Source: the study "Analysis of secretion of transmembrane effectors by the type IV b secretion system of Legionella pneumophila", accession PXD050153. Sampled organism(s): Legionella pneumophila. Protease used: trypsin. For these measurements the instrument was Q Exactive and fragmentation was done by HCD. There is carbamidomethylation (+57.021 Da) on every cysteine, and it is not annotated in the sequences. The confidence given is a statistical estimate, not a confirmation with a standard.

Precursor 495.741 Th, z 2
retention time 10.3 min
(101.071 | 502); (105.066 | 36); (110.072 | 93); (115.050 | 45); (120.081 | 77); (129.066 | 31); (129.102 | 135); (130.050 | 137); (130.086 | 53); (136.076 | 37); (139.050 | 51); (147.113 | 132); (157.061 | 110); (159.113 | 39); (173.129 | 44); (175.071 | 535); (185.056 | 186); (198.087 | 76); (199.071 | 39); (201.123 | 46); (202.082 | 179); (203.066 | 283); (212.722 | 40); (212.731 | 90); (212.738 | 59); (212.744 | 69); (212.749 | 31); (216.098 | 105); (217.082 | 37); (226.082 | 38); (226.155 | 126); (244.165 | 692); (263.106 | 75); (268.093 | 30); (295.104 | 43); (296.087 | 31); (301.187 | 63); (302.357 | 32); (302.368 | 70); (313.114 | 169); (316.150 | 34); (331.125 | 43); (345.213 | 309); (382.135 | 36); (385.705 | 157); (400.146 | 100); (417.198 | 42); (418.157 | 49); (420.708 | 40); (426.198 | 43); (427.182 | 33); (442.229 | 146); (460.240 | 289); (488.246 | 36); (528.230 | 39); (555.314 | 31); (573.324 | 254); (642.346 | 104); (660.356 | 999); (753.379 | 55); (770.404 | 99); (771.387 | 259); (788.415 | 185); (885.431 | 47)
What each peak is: 101.071: imm Q; 129.102: y1-H2O; 130.086: y1-NH3; 147.113: y1; 173.129: int SI-CO; 175.071: a2; 185.056: b2-H2O; 198.087: int SQ-H2O; 199.071: int DT-H2O; 201.123: int SI; 203.066: b2; 216.098: int SQ; 217.082: int DT; 226.155: y2-H2O; 244.165: y2; 313.114: b3-H2O; 316.150: int SID; 331.125: b3; 345.213: y3; 385.705: y7-H2O++; 400.146: b4-H2O; 417.198: int SIDT; 418.157: b4; 442.229: y4-H2O; 460.240: y4; 555.314: y5-H2O; 573.324: y5; 642.346: y6-H2O; 660.356: y6; 770.404: y7-H2O; 771.387: y7-NH3; 788.415: y7
Interpretation: DSQSIDTPK
Confidence: 99%
Intensity explained: 77%
Backbone bonds with an ion: 7 of 8
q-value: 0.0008
Measured neutral mass: 989.467 Da
Order not fixed by the main ion series: D1-S2